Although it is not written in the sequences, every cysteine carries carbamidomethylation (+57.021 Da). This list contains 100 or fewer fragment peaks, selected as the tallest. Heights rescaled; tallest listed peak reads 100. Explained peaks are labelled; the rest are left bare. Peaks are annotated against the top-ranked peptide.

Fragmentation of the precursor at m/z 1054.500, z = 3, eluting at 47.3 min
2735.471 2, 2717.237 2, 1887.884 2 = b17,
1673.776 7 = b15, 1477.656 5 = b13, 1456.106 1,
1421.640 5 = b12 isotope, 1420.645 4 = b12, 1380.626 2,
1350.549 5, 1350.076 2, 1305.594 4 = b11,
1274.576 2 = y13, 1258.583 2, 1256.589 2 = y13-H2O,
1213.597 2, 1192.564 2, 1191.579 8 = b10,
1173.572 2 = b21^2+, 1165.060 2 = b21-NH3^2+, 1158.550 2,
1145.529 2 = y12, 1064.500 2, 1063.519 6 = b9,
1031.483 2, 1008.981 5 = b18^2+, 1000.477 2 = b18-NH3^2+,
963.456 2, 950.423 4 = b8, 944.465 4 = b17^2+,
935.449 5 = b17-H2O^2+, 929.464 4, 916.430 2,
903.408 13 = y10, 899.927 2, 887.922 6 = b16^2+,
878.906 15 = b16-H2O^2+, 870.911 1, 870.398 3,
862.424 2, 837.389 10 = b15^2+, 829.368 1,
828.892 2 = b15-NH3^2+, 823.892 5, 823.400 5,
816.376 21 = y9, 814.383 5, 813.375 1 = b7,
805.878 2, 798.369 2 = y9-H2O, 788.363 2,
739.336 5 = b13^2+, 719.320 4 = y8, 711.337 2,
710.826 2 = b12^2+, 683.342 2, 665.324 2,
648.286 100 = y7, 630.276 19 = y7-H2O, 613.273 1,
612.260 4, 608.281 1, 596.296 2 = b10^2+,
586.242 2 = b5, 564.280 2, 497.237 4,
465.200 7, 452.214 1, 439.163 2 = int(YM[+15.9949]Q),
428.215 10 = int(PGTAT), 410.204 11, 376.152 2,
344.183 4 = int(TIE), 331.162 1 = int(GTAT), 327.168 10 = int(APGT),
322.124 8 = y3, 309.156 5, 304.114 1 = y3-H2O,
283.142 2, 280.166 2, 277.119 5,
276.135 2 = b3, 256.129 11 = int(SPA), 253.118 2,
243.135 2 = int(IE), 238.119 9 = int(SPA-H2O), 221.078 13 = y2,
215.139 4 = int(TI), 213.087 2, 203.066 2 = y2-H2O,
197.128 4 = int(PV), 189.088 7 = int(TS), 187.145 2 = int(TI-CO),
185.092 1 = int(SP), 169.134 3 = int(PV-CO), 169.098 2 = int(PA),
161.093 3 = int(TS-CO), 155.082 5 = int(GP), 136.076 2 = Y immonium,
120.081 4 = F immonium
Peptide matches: {"FGAYM[+15.9949]QVHIQNDGPVTIELESPAPGTATSD": "near certain"}
Elemental formula: C137H209N35O49S
Calculated monoisotopic mass: 3160.4659 Da
Explained intensity: 77%
Bonds covered: 19 of 29
From protein: D-aminoacyl-tRNA deacylase 1 (DTD1, Q8TEA8)
Location: 127-156
Taxon: Homo sapiens
Precursor neutral mass: 3160.478 Da
Order not shown by the fragments: F1-A3, Y4-M5, Q6-V7, P14-V15, L19-E20, P24-A27, S29-D30

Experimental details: This one is from Homo sapiens. Peptides were fragmented with HCD.